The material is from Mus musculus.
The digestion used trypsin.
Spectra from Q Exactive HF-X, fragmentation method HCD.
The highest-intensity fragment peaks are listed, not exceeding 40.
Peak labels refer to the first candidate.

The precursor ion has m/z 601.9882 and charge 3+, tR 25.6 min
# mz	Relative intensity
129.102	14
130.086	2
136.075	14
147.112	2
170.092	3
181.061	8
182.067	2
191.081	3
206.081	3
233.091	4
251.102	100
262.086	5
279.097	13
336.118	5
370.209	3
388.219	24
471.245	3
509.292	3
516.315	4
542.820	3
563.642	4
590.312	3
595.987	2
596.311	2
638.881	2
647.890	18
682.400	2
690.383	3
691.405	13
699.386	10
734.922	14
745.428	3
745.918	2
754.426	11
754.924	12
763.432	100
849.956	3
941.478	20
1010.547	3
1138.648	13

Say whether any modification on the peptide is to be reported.
No, there is none to report.

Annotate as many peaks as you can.
129.10,y1-H2O
130.09,y1-NH3
136.08,imm(Y)
147.11,y1
251.10,a2
279.10,b2
336.12,b3
370.21,y4-H2O
388.22,y4
509.29,y14^3
516.32,y5
542.82,y9^2
563.64,y15^3
595.99,prec-H2O^3
596.31,prec-NH3^3
638.88,y11-H2O^2
647.89,y11^2
682.40,y12-H2O^2
691.41,y12^2
734.92,y13^2
754.43,y14-H2O^2
754.92,y14-NH3^2
763.43,y14^2

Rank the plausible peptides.
DYGSSPLHRFKKPGSK
Chance of being right: 0.99